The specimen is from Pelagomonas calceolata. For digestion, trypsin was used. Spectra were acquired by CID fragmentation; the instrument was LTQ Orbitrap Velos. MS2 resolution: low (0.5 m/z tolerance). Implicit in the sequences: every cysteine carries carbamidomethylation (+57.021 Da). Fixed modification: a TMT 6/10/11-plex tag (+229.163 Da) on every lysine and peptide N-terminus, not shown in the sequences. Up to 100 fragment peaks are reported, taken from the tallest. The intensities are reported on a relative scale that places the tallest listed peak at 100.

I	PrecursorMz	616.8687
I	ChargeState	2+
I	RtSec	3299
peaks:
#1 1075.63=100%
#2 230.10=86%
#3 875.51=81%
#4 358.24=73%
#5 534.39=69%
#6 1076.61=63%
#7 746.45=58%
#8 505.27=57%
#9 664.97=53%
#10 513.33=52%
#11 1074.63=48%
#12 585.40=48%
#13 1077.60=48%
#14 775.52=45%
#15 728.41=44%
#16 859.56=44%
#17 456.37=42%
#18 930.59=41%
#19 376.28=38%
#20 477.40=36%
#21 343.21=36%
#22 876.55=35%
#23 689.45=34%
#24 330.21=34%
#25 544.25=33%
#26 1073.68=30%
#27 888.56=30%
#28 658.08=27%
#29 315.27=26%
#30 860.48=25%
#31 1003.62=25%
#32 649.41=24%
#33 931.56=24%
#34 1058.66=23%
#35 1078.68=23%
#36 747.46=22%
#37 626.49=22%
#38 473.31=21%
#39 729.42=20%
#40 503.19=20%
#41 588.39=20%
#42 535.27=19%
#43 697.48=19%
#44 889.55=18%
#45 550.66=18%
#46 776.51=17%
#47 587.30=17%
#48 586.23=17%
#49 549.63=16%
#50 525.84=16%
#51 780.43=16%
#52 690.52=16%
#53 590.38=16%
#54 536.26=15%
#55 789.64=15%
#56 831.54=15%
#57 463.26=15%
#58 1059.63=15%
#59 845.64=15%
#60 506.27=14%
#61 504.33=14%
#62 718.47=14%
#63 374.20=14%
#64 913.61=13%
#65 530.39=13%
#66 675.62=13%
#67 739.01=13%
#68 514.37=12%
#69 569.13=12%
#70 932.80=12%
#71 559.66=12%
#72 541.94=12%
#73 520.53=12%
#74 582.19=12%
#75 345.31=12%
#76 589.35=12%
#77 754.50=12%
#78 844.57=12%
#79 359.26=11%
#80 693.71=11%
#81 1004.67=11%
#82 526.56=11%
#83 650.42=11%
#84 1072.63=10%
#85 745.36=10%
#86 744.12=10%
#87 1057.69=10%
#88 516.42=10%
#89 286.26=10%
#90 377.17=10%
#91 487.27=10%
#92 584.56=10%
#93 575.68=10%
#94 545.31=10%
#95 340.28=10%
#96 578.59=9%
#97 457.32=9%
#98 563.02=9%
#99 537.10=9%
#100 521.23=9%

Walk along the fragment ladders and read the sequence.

A precursor at m/z 616.8687 with charge 2+ means a neutral mass of 1231.723 Da.

Stepping through the y ions from the C-terminus, beginning from water plus a proton (19.018):
y? 374.20: +355.18 = an unassigned stretch
y? 544.25: +170.05 = possibly A + V, or G + L/I
y? 728.41: +184.16 = possibly A + L/I, or P + S
y? 875.51: +147.10 = F
MH+ exceeds the last y ion by 357.22, corresponding to Q with the terminal +229.16

Starting from a proton (1.007), the b series reads from the N-terminus:
b1 358.24: +357.23 = Q with the terminal +229.16
b2 505.27: +147.03 = F
b4 689.45: +184.18 = possibly A + L/I, or P + S
b5 746.45: +57.00 = G
b6 859.56: +113.11 = L/I
b7 930.59: +71.03 = A
b8 1058.66: +128.07 = Q
From: last b ion; to: whole peptide (MH+ - H2O); difference: 156.06 = R

Result: QF[gap 184.18]GLAQR, incomplete where a mass is shown. L stands for leucine or isoleucine, which have the same mass.

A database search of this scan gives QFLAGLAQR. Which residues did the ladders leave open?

Gap 184.18 -> LA (184.121)
Peptide mass: 1231.724 Da (calculated).

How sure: 99%
Annotation: 875.51 = y8, 358.24 = b1, 746.45 = b5, 505.27 = b2, 728.41 = y7, 859.56 = b6, 930.59 = b7, 477.40 = a2, 876.55 = y8 isotope, 689.45 = b4, 330.21 = a1, 544.25 = y5, 860.48 = b6 isotope, 931.56 = b7 isotope, 1058.66 = b8, 747.46 = b5 isotope, 690.52 = b4 isotope, 590.38 = a3, 1059.63 = b8 isotope, 506.27 = b2 isotope, 374.20 = y3, 359.26 = b1 isotope, 487.27 = y4 or b2-H2O, 545.31 = y5 isotope